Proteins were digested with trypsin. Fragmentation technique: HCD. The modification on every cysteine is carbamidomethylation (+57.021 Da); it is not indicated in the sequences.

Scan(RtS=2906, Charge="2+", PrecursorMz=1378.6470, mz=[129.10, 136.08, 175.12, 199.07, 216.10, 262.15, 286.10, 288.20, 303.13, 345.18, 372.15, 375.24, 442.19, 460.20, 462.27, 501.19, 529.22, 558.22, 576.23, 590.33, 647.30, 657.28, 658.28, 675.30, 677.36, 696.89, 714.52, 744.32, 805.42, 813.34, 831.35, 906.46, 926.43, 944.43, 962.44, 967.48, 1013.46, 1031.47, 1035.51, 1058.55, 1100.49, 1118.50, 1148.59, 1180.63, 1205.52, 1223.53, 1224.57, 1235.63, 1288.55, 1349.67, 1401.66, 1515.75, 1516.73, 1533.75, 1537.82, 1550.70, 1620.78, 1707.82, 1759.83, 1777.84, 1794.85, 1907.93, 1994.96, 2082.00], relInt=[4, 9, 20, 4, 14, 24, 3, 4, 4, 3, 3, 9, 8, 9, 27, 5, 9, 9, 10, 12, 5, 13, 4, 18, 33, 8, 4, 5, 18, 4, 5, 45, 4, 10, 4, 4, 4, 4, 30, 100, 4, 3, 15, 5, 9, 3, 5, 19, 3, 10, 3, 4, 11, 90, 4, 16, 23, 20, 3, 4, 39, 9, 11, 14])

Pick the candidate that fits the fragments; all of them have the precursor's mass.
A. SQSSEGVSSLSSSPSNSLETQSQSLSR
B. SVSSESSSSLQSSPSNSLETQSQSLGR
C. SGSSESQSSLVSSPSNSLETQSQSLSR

A, sequence SQSSEGVSSLSSSPSNSLETQSQSLSR. b and y ion matches: 25 for A, 1 for B and 16 for C.

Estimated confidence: 0.99
Marked peaks:
175.12	y1
199.07	b2-NH3
216.10	b2
262.15	y2
286.10	b3-NH3
303.13	b3
372.15	b4-H2O
375.24	y3
462.27	y4
501.19	b5-H2O
558.22	b6-H2O
576.23	b6
590.33	y5
647.30	a7
657.28	b7-H2O
675.30	b7
677.36	y6
744.32	b8-H2O
805.42	y7
831.35	b9-H2O
906.46	y8
944.43	b10-H2O
962.44	b10
1031.47	b11-H2O
1035.51	y9
1118.50	b12-H2O
1148.59	y10
1205.52	b13-H2O
1223.53	b13
1235.63	y11
1349.67	y12
1515.75	y14-H2O
1516.73	y14-NH3
1533.75	y14
1620.78	y15
1707.82	y16
1794.85	y17
1907.93	y18
1994.96	y19
2082.00	y20